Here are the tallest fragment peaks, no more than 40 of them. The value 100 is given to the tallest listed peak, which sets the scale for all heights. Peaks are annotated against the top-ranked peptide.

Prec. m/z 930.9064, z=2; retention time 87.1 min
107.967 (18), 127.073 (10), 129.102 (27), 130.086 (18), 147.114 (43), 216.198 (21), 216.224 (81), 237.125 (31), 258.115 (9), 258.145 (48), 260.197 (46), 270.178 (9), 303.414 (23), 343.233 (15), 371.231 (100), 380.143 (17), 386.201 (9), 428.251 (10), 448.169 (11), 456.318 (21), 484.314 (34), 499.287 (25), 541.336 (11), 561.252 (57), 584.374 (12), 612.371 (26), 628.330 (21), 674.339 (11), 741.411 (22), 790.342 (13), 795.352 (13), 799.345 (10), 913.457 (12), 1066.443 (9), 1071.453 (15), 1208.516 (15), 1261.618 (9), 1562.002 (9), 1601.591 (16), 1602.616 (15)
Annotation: 147.114: y(1) +K, 260.197: y(2) +I, 795.352: y(7), 1071.453: y(9) +FE, 1208.516: y(10) +H, 380.143: b(3) +TYD, 790.342: b(7), 1066.443: b(9) +FE, 1601.591: b(14), 129.102: y(1)-H2O, 130.086: y(1)-NH3, 237.125: a(2)
Hits:
* TYDATTHFETTCDDIK, 85%
* anything else, 15%
Elemental formula: C79H117N19O31S | Calculated monoisotopic mass: 1859.7884 Da | Error: +5.3 ppm | Share of listed intensity explained: 28% | Bonds covered: 6 of 15 | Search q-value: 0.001 | Protein match: Rab GDP dissociation inhibitor beta (GDI2, P50395) | Position in protein: 403-418 | Species: Homo sapiens | Observed mass: 1859.798 Da | Stretches of unproven order: T1-D3, A4-T6, F8-E9, T10-D14

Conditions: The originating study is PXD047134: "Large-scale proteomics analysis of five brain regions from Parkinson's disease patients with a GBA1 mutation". The sample was sourced from Homo sapiens. The sample: material: brain tissue; clinical group: idiopathic Parkinson's disease. Proteolytic enzyme: trypsin. The instrument in this experiment was Q Exactive HF; ions were fragmented by HCD.